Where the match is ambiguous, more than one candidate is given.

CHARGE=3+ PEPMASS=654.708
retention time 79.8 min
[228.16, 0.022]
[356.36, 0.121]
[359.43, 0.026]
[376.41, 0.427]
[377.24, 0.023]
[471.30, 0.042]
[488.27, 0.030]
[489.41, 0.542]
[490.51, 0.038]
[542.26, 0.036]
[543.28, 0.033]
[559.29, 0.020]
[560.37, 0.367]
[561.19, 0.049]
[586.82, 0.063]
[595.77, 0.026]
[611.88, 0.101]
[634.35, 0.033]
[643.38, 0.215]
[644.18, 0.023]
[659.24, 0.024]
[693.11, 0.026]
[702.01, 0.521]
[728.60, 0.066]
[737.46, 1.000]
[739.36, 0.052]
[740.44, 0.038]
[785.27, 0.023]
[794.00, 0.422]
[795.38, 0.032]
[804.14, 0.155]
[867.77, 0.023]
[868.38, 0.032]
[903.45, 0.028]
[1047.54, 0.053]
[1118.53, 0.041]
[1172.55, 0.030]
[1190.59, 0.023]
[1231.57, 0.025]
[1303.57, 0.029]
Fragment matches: 228.16 -> b2, 356.36 -> b3, 359.43 -> y1-NH3, 376.41 -> y1, 377.24 -> y1 iso1, 489.41 -> y2, 490.51 -> y2 iso1, 560.37 -> y3, 561.19 -> y3 iso1, 586.82 -> b11-H2O++, 595.77 -> b11++, 611.88 -> y9++, 643.38 -> b12-H2O++, 693.11 -> b13-H2O++, 702.01 -> b13++, 728.60 -> b14-H2O++, 737.46 -> b14++, 794.00 -> b15++, 804.14 -> y13++, 868.38 -> y14++, 903.45 -> b8, 1172.55 -> b11-H2O, 1190.59 -> b11, 1303.57 -> b12
Rank 1: NLQPASEYTVSLVAIK[TMT6plex]
Posterior probability: 99%
Modifications: a TMT 6/10/11-plex tag on K16
Chemical formula: C86[13C]4H149N20[15N]O27
Explained intensity: 89%
Cleavages seen: 9 of 15
Protein match: Fibronectin (FN1, P02751)
Protein's organism: Homo sapiens

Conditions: Sampled organism(s): Homo sapiens. Protein digestion was performed with trypsin. The measurements used Orbitrap Fusion Lumos as the mass spectrometer and CID for fragmentation. Low-resolution MS/MS; allow 0.5 m/z on fragment masses.